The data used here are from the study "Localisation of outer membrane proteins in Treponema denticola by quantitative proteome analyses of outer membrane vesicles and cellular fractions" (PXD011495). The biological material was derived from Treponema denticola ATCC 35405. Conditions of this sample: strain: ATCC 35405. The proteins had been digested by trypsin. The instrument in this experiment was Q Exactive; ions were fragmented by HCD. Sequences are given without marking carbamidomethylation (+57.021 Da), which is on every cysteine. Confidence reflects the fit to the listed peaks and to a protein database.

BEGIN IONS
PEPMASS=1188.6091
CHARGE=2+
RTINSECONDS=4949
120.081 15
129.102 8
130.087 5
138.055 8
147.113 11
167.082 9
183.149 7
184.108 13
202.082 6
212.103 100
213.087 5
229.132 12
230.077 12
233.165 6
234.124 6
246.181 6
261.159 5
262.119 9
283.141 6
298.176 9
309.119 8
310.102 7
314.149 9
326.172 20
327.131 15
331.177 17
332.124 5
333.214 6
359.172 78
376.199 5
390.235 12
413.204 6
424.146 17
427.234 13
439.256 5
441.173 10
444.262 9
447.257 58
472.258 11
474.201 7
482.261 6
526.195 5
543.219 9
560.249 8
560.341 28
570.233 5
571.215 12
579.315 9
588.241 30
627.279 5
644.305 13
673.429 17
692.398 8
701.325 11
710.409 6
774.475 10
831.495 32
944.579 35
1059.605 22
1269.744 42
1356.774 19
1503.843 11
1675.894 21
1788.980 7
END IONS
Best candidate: NDPNFLGDFSPIDLGTLIGGSVK (firm, 99%)
Mods: none; Mass error: +1.2 ppm; Backbone bonds with an ion: 19 of 22; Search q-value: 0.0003; Taxon: Treponema denticola; Stretches of unproven order: N1-D2, G7-D8, P11-I12
Annotation: y1 (147.113) | y2 (246.181) | y3 (333.214) | y4 (390.235) | y5 (447.257) | y6 (560.341) | y7 (673.429) | y8 (774.475) | y9 (831.495) | y10 (944.579) | y11 (1059.605) | y13 (1269.744) | y14 (1356.774) | y15 (1503.843) | y17 (1675.894) | y18 (1788.980) | b2 (230.077) | b3 (327.131) | b4 (441.173) | b5 (588.241) | b6 (701.325) | y1-H2O (129.102) | y1-NH3 (130.087) | b3-H2O (309.119) | b3-NH3 (310.102) | b4-NH3 (424.146) | b5-H2O (570.233) | b5-NH3 (571.215) | a2 (202.082) | a5 (560.249) | internal PN-CO (184.108) | internal PN (212.103) | internal DP (213.087) | internal FL-CO (233.165) | internal NF-CO (234.124) | internal FL (261.159) | internal NF (262.119) | internal SPI (298.176) | internal PID (326.172) | internal PNF (359.172) | internal SPID (413.204) | internal PIDL (439.256) | internal PNFL (472.258) | internal DPNF (474.201) | internal PNFLGD (644.305) | F immonium (120.081)